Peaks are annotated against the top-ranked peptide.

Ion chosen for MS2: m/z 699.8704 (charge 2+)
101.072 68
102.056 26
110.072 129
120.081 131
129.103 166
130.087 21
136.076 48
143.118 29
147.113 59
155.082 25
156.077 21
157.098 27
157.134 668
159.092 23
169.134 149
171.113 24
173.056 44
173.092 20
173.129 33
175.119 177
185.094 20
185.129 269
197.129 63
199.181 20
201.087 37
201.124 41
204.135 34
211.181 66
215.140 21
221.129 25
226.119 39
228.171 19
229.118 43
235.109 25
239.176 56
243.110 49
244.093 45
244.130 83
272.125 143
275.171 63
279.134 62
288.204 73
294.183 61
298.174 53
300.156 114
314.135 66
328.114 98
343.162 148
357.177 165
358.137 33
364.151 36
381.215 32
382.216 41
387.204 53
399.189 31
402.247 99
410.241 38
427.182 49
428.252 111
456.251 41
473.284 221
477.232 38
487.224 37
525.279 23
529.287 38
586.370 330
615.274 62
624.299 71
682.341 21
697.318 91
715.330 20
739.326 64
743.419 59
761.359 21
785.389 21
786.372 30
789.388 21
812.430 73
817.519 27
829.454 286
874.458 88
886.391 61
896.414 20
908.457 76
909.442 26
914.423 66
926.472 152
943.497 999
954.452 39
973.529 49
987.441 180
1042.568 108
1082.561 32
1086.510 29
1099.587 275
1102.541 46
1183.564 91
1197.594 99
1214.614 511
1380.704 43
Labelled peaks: 175.12 = y(1) +R, 288.20 = y(2) +L, 402.25 = y(3) +N, 473.28 = y(4) +A, 586.37 = y(5) +L, 829.45 = y(7) +QD, 943.50 = y(8) +N, 1042.57 = y(9) +V, 1099.59 = y(10) +G, 1214.61 = y(11) +D, 185.13 = b(2) +AI, 300.16 = b(3) +D, 357.18 = b(4) +G, 456.25 = b(5) +V, 812.43 = y(7)-NH3, 1082.56 = y(10)-NH3, 1197.59 = y(11)-NH3, 908.46 = b(9)-H2O, 157.13 = a(2), 428.25 = a(5), 129.10 = int. GV-CO, 157.10 = int. GV, 173.06 = int. DG, 201.12 = int. ID-CO, 229.12 = int. ID, 243.11 = int. NQ, 244.09 = int. QD, 272.13 = int. DGV, 358.14 = int. NQD, 101.07 = Q immonium
ID: AIDGVNQDLANLR
Conf.: firm, 99%
Molecular formula: C58H99N19O21
Source protein: Leucine--tRNA ligase (leuS, A0ABY3Z6D1)
Stretches of unproven order: A1-I2, Q7-D8

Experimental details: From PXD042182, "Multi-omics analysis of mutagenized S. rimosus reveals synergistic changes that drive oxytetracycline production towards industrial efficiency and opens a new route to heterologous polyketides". Derived from Streptomyces rimosus subsp. rimosus. Recorded for this sample: material: cells. Enzyme: trypsin. Acquisition instrument: Q Exactive HF. Fragment peaks have been charge-reduced to 1+ wherever their charge could be determined.